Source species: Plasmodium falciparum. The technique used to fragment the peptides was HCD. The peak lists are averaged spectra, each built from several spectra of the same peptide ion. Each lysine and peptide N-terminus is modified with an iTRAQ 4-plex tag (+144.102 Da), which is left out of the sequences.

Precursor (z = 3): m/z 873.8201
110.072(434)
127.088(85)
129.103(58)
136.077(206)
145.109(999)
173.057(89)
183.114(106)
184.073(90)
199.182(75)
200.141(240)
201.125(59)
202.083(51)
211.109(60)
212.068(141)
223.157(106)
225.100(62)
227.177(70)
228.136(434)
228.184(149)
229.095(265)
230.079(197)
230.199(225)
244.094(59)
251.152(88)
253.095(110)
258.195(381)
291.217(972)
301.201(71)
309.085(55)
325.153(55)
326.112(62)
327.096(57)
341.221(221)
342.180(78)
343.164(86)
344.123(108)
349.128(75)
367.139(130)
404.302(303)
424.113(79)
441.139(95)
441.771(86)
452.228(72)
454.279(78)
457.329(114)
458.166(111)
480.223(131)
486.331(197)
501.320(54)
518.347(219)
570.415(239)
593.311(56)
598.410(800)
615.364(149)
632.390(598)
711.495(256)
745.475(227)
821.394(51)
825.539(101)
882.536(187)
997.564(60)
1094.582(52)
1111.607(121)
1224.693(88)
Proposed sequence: ILNLLNNNDNIINDHINNLK
How sure: 0.99
Lower-ranked matches: nothing close
Mods: only the fixed ones
Formula: C108[13C]6H191N33[15N]2O35
Theoretical neutral mass: 2618.4384 Da
Order taken from the database: L2-L4, N7-I11
What each peak is: 145.109 -> cleaved tag | 291.217 -> y1 | 598.410 -> b4 | 632.390 -> y4 | 228.136 -> int LN | 110.072 -> Imm-H | 258.195 -> b1 | 404.302 -> y2 | 229.095 -> int NN | 711.495 -> b5 | 200.141 -> int LN-CO | 570.415 -> a4 | 745.475 -> y5 | 230.199 -> a1 | 341.221 -> int LNL | 518.347 -> y3 | 230.079 -> int ND | 882.536 -> y6 | 615.364 -> y4-NH3 | 480.223 -> int INDH | 367.139 -> int NDH | 1111.607 -> y8 | 457.329 -> a3 | 458.166 -> int NNND | 253.095 -> int DH | 344.123 -> int NND | 223.157 -> int HI-CO | 825.539 -> b6 | 1224.693 -> y9 | 251.152 -> int HI | 343.164 -> int DNI | 441.771 -> y6^2+ | 342.180 -> int LNN | 199.182 -> int LL-CO | 227.177 -> int LL | 225.100 -> int DH-CO | 997.564 -> y7 | 501.320 -> y3-NH3 | 1094.582 -> y8-NH3 | 202.083 -> int ND-CO